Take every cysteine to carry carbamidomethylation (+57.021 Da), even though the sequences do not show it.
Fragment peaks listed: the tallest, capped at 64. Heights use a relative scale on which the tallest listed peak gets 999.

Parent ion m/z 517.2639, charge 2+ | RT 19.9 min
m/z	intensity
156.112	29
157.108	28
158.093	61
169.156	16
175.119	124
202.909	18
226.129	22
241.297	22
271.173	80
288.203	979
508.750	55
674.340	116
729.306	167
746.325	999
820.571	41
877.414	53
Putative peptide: RNQMTDLR (confidence 90%)
PTMs: none; Formula: C40H72N16O14S; Error: -0.2 ppm; Intensity explained: 91%; Bonds covered: 3 of 7; Neutral mass: 1032.513 Da; Residues whose order the peaks leave open: N2-D6
Fragment ions: 157.108 = y1-H2O, 158.093 = y1-NH3, 175.119 = y1, 271.173 = y2-NH3, 288.203 = y2, 508.750 = precursor-NH3^2+, 729.306 = b6-NH3, 746.325 = b6, 877.414 = y7

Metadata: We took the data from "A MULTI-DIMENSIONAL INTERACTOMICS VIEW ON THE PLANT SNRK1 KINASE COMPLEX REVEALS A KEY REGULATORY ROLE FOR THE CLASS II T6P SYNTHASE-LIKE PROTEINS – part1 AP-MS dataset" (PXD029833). The specimen is from Arabidopsis thaliana. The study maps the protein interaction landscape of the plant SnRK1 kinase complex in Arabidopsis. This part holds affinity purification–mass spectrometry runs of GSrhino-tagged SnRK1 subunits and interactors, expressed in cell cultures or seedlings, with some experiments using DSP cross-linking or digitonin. Protease for the digest: trypsin.